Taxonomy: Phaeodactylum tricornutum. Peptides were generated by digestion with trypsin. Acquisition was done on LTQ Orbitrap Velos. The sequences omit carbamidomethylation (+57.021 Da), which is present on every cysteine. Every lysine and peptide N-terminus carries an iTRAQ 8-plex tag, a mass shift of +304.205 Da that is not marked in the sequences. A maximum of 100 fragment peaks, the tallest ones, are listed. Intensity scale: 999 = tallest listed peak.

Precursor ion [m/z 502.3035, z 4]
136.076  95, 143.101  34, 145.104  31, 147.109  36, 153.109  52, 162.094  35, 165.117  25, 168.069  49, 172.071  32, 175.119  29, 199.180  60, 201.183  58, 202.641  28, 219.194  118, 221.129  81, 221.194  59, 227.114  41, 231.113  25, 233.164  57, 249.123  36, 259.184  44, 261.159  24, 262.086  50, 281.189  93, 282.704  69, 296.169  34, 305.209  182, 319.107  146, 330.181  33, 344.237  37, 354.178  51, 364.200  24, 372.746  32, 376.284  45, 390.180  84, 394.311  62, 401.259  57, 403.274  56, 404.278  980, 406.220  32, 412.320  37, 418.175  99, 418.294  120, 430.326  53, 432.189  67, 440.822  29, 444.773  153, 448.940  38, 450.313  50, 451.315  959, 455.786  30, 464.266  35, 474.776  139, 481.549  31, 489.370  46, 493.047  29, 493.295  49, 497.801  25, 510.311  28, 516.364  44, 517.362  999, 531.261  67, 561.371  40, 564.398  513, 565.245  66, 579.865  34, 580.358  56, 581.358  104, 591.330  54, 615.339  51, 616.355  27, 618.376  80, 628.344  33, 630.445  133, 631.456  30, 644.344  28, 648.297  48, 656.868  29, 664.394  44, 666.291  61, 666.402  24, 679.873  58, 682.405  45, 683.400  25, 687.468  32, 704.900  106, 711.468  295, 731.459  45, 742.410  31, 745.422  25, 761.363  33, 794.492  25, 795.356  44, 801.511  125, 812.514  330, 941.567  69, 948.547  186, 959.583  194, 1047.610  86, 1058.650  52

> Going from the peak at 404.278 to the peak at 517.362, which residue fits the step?
A gap of 113.084 fits leucine or isoleucine (L/I), residue mass 113.084.

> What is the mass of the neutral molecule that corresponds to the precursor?
2005.185 Da, which is the difference m/z − 1.00728 multiplied by 4.

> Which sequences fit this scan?
VIIGGGM[+15.9949]VFTFLK
Chance of being right: 99%

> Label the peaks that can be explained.
int(GGG): 172.071
int(FT-CO): 221.129
int(FT-H2O): 231.113
int(FL-CO): 233.164
int(FT): 249.123
int(FL): 261.159
int(GGM[+15.9949]): 262.086
y(2)²⁺: 282.704
intact tag: 305.209
int(GGGM[+15.9949]): 319.107
a(1): 376.284
b(1): 404.278
y(1): 451.315
a(2): 489.370
prec-H2O⁴⁺: 497.801
b(2): 517.362
y(2): 564.398
b(3): 630.445
y(10)-H2O²⁺: 679.873
b(4): 687.468
y(3): 711.468
y(11)²⁺: 745.422
b(6): 801.511
y(4): 812.514
y(5)-H2O: 941.567
b(7): 948.547
y(5): 959.583
b(8): 1047.610
y(6): 1058.650

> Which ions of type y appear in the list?
y1, y2, y3, y4, y5, y6 and y11.